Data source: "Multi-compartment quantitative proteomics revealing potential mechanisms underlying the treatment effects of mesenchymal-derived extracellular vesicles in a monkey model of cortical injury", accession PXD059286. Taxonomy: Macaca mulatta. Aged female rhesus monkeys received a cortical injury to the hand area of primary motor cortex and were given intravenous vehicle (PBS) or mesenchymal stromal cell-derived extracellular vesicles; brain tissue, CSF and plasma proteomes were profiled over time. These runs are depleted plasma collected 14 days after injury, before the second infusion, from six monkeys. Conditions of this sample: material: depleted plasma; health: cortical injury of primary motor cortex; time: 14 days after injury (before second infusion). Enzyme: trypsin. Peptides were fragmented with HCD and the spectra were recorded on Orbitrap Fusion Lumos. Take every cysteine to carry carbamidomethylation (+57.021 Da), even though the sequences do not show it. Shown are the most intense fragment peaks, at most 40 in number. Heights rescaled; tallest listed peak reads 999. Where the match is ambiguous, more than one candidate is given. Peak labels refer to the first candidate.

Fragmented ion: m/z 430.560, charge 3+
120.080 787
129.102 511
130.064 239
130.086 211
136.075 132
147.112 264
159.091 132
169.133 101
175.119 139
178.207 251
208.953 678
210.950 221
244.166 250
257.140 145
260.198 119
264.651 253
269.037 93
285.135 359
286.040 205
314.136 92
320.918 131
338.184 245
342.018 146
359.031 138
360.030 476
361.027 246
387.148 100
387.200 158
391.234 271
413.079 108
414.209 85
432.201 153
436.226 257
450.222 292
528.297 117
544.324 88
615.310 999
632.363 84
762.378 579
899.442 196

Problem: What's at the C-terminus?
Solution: Lysine, written K.

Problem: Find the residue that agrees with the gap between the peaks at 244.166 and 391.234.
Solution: The gap amounts to 147.068; the matching residue is phenylalanine (F) at residue mass 147.068.

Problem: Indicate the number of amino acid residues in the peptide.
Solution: Residues: 10.

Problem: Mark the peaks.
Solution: 147.112 y1 +K | 244.166 y2 +P | 391.234 y3 +F | 528.297 y4 +H | 264.651 y4++ | 338.184 y5++ +F | 387.200 b3 +TRE | 615.310 b5 +LD | 762.378 b6 +F | 899.442 b7 +H | 450.222 b7++ | 129.102 y1-H2O | 130.086 y1-NH3 | 257.140 internal FH-CO | 285.135 internal FH | 432.201 internal FHF | 120.080 imm(F)

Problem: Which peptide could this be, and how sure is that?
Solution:
* TRELDFHFPK, probability 0.99

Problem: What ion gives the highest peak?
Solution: m/z 615.310 is b5: the first 5 residues (TRELD), charge 1+.

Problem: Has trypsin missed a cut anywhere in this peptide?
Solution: The missed-cleavage count is 1, with no cut after R2.